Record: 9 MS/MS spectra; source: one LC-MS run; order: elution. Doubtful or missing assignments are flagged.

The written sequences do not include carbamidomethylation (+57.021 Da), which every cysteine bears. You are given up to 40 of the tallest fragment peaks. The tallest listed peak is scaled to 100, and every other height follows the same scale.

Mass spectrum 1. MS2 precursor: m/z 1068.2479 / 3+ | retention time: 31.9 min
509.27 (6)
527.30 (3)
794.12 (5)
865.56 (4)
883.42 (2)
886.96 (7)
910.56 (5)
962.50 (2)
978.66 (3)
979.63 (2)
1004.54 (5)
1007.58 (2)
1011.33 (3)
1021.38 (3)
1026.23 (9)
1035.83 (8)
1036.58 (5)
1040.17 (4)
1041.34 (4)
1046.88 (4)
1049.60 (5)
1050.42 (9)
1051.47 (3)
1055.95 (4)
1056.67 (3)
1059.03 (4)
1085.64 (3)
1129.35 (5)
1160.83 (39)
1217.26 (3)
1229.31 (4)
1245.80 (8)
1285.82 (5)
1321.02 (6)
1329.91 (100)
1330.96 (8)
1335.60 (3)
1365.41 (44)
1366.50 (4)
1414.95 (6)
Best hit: TATTVAPAGIPATPGPVNPPPPEVSNPSKPGRK, probable, 90%
Chemical formula: C142H232N40O44 | Bond coverage: 7 of 32 | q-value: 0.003 | Order taken from the database: T1-T4, P7-A8, I10-T13, P14-N18, P19-K33
Fragment assignments: b6-H2O (527.30), y15++ (794.12), b11-H2O (962.50), y20++ (1026.23), y23++ or b25++ (1160.83), y24++ (1217.26), y25++ (1245.80), y27++ (1329.91), y28++ (1365.41), y29++ (1414.95)

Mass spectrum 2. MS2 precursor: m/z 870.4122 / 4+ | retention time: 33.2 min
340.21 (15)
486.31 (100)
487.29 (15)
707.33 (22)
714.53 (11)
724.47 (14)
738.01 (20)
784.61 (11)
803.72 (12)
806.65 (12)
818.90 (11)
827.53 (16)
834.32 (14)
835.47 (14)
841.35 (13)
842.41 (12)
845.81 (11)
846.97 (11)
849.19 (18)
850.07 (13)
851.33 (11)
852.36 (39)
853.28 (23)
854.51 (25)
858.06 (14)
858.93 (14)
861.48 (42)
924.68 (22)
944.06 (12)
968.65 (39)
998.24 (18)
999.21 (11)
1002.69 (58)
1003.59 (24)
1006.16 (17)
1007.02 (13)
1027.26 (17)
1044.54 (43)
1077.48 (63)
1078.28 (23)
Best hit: TMVNISDQTM[Oxidation]HSIPTSPSHGSIAAYQGYSPQR with an M+1 precursor, outside chance, 30% or TM[Oxidation]VNISDQTMHSIPTSPSHGSIAAYQGYSPQR with an M+1 precursor, outside chance, 25%
Localization is not certain.
Fragment assignments, assuming the first: y6 (707.33), b13++ (738.01), b26+++ (924.68), y8 or b28+++ (998.24), y19++ (1002.69)

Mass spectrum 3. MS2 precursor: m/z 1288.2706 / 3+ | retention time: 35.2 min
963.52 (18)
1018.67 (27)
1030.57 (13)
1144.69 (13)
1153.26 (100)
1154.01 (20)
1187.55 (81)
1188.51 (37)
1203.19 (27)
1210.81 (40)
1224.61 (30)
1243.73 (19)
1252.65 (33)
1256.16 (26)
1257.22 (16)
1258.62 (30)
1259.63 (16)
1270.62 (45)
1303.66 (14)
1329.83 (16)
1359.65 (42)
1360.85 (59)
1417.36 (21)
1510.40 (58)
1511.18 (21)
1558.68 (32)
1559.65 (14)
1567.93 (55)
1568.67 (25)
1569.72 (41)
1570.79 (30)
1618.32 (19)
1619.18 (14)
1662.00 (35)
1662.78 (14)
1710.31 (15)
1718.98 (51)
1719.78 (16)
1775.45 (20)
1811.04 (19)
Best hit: NQALNSTN[Deamidated]GELNADDPTAGHSNAPITAPAEVEVADETK, favoured, 80%
Fragment assignments: y20++ (1018.67), b10 (1030.57), y23++ (1153.26), y11 (1187.55), y11 isotope (1188.51), y24++ (1210.81), b25-H2O++ (1243.73), b25++ (1252.65), y12 (1258.62), y12 isotope (1259.63), b27-H2O++ (1329.83), y13 (1359.65), y27++ (1360.85), y28++ (1417.36), y30++ (1510.40), b15 (1558.68), b15 isotope (1559.65), y31++ (1567.93), y15 (1569.72), y15 isotope (1570.79), y32++ (1618.32), y33++ (1662.00), y34++ (1718.98), y35++ (1775.45), y36++ (1811.04)

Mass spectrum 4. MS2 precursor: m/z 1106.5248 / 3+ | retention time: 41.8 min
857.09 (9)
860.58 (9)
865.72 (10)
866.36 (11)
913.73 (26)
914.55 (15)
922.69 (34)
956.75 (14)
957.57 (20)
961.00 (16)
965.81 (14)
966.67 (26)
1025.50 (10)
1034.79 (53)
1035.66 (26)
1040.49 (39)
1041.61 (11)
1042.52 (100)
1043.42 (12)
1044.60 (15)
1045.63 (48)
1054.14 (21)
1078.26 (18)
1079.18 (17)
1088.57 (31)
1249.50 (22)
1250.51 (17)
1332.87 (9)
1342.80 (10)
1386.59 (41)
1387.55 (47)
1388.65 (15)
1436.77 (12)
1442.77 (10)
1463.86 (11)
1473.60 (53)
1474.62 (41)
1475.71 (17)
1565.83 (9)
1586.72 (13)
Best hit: SVGGSEHPPQWSPN[Deamidated]GVLLSPEDEEELTAPEK with an M+1 precursor, probable, 90%
Chemical formula: C144H218N36O54 | Bond coverage: 7 of 30 | Order taken from the database: S1-V2, G3-W11, P13-L17, P20-D22, E23-K31
Fragment assignments: b17-H2O++ (857.09), b17++ (866.36), b18++ (922.69), b19++ (965.81), y28+++ or y19-H2O++ (1025.50), y19++ (1034.79), y9 (1045.63), y20++ (1078.26), b12 (1249.50), b12 isotope (1250.51), y12 (1386.59), b28-H2O++ (1463.86), y13 (1473.60), y13 isotope (1474.62), y29++ (1565.83), y14 (1586.72)

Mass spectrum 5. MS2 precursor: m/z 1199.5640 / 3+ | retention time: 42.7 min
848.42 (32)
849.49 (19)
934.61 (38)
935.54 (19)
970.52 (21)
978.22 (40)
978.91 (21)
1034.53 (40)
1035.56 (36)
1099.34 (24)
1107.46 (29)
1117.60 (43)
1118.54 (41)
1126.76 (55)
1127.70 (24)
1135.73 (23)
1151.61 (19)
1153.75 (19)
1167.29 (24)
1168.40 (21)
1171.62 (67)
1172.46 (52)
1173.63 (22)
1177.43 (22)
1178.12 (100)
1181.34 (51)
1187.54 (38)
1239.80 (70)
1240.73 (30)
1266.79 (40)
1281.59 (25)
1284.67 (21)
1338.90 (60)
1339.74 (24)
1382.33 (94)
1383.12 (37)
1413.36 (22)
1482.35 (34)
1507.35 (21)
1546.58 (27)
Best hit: EFLGHWEAM[Oxidation]PEPTVSPVNASDIHWSSSSLPDR with an M+2 precursor, probable, 85%
Chemical formula: C159H232N42O52S | Bond coverage: 10 of 31 | Order taken from the database: E1-W6, E7-A8, P10-E11, P12-V14, P16-D21, S25-R32
Fragment assignments: y8 (848.42), y8 isotope (849.49), y17++ (934.61), b8 (970.52), y18++ (978.22), y9 (1034.53), b9 (1117.60), y21++ (1126.76), y10 (1171.62), y10 isotope (1172.46), y23++ (1239.80), y11 (1284.67), y26++ (1413.36)

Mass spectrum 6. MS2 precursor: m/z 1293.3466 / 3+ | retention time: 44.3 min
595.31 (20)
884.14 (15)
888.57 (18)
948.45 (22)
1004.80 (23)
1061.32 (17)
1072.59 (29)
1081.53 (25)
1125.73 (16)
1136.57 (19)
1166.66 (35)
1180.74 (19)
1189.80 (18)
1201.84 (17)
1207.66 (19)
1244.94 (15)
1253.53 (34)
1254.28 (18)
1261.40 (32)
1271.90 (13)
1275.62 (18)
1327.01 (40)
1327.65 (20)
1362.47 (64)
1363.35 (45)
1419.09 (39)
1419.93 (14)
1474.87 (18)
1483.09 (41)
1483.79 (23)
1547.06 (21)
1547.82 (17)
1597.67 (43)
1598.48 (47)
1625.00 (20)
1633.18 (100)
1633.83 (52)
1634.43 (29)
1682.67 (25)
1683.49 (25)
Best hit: EQQQVATQQLAFQQQLLQ[Deamidated]M[Oxidation]QQLQQQHLLSLQR, outside chance, 25% or EQQQVATQQLAFQQQLLQM[Oxidation]Q[Deamidated]QLQQQHLLSLQR, outside chance, 10% or EQQQVATQQLAFQQQLLQM[Oxidation]QQ[Deamidated]LQQQHLLSLQR, outside chance, 10% or EQQQVATQQLAFQQQLLQM[Oxidation]QQLQ[Deamidated]QQHLLSLQR, outside chance, 10%
Localization is not certain.
Fragment assignments, assuming the first: b5-H2O (595.31), y14++ (884.14), y15++ (948.45), y18++ (1125.73), b10-H2O (1136.57), y19-H2O++ (1180.74), y19++ (1189.80), b11-H2O or y30+++ (1207.66), y20++ (1253.53), y21++ (1327.01), y22++ (1362.47), y23++ (1419.09), y24++ (1483.09), y26++ (1597.67), y27++ (1633.18), y28++ (1682.67)

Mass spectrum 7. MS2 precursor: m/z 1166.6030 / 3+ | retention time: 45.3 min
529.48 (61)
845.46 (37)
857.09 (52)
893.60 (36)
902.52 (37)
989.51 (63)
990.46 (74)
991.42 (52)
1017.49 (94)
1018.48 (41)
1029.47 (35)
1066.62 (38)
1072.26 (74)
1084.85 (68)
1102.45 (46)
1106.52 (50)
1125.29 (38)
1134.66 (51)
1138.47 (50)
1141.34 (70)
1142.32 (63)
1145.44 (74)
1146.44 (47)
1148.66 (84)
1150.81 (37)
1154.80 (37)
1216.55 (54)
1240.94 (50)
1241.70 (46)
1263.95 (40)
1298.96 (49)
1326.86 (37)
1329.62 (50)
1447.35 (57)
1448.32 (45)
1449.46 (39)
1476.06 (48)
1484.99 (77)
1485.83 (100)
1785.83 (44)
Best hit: SPVPPPKPSGSPCTPLLPMAGVLAQN[Deamidated]GSASAPGTVR with an M+1 precursor, uncertain, 40%
Fragment assignments: y5 (529.48), y9 (845.46), b17++ (857.09), y10 (902.52), y11 (1017.49), y11 isotope (1018.48), b22++ (1084.85), b23++ (1141.34), y12 (1145.44), y12 isotope (1146.44), y13 (1216.55), b25++ (1240.94), b27++ (1326.86), y14 (1329.62), b31++ (1484.99), y16 (1485.83)

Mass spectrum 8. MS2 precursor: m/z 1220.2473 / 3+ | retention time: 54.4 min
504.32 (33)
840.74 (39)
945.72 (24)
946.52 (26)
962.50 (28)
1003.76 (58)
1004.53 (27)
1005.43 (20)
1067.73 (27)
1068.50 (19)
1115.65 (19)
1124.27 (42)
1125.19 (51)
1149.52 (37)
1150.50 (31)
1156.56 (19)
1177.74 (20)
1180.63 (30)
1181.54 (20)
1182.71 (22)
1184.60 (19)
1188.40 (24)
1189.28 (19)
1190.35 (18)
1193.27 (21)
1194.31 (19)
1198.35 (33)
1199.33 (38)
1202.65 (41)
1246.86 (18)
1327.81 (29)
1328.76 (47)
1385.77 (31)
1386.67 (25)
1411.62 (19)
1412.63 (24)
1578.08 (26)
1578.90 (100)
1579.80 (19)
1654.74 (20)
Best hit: ITSEQAMQDPYFLEDPLPTSDVFAGCQIPYPK with an M+1 precursor, favoured, 75% or ITSEQ[Deamidated]AMQDPYFLEDPLPTSDVFAGCQIPYPK, outside chance, 5% or ITSEQAMQ[Deamidated]DPYFLEDPLPTSDVFAGCQIPYPK, outside chance, 5%
A deamidated peptide is hard to tell from a heavier isotope of the unmodified one.
Fragment assignments, assuming the first: y4 (504.32), y15++ (840.74), y17++ (945.72), y8 (962.50), y19++ (1067.73), y20++ (1124.27), y10 (1180.63), y10 isotope (1181.54), y23++ (1327.81), b12 (1411.62), b28++ (1578.08)

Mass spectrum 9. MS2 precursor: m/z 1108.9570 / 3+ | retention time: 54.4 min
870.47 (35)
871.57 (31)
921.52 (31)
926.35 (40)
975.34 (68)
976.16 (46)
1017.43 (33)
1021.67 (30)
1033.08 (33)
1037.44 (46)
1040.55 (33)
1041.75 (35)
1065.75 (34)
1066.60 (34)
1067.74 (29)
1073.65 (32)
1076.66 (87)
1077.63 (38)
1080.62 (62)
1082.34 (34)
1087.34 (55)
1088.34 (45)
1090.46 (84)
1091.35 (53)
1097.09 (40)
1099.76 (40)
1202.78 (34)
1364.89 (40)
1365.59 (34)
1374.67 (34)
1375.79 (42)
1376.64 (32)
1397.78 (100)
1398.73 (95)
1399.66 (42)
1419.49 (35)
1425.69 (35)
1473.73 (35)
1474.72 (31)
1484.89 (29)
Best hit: KPIQEPEVPQIDVPN[Deamidated]LKPIFGIPLADAVER with an M+1 precursor, favoured, 75% or KPIQEPEVPQIDVPNLKPIFGIPLADAVER with an M+2 precursor, outside chance, 15%
A deamidated peptide is hard to tell from a heavier isotope of the unmodified one.
Fragment assignments, assuming the first: y8 (870.47), b8 (921.52), y17++ (926.35), y19++ (1033.08), y10 (1040.55), y25++ (1364.89), b12 (1374.67), y13 (1397.78), y13 isotope (1398.73), b26++ (1425.69), b13 (1473.73), b13 isotope (1474.72)

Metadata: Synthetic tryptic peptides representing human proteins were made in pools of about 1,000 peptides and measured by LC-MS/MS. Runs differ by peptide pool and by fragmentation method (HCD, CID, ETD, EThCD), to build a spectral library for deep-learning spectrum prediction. The sample: run type: standard; material: synthetic tryptic peptide pool. The mass spectrometer used was Orbitrap Fusion ETD, with CID as the fragmentation method. Expect fragment mass errors of up to 0.5 m/z. Origin: chemical peptide synthesis.